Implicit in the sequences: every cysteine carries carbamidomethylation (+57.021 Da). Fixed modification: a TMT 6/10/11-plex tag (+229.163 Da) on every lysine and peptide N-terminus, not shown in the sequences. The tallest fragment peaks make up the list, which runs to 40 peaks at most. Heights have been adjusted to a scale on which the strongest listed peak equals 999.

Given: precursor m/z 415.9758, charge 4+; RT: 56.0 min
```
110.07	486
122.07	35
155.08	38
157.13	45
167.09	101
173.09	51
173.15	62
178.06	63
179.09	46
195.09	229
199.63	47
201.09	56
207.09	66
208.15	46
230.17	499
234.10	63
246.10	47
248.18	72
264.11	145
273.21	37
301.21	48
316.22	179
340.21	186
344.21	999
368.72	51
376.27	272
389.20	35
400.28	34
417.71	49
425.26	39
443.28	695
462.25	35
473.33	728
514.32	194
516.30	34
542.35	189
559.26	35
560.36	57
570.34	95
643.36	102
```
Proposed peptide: NVAEALGHS[+79.9663]PK (confident)
Calculated monoisotopic mass: 1659.8751 Da | Precursor mass error: -0.6 ppm | Backbone bonds with an ion: 8 of 10 | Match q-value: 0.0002 | Species: Homo sapiens | Measured neutral mass: 1659.874 Da
Ions assigned: 344.21 [b1] | 473.33 [y2] | 443.28 [b2] | 230.17 [whole tag] | 110.07 [imm H] | 376.27 [y1] | 195.09 [internal GH] | 514.32 [b3] | 542.35 [y3-98] | 340.21 [y4-98^2+] | 316.22 [a1] | 643.36 [b4] | 167.09 [internal GH-28] | 201.09 [internal AE] | 173.09 [internal AE-28] | 368.72 [y5-98^2+] | 417.71 [y5^2+] | 425.26 [y6-98^2+] | 389.20 [y4^2+]

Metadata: Sample from Homo sapiens. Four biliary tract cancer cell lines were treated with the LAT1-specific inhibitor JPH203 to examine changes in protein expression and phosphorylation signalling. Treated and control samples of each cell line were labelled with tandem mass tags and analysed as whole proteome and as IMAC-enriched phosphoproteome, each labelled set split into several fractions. Sample conditions: strain: HuCCT1; material: biliary tract cancer cells; extract: IMAC phosphopeptide enrichment. Enzyme used for proteolysis: trypsin. The instrument was Q Exactive.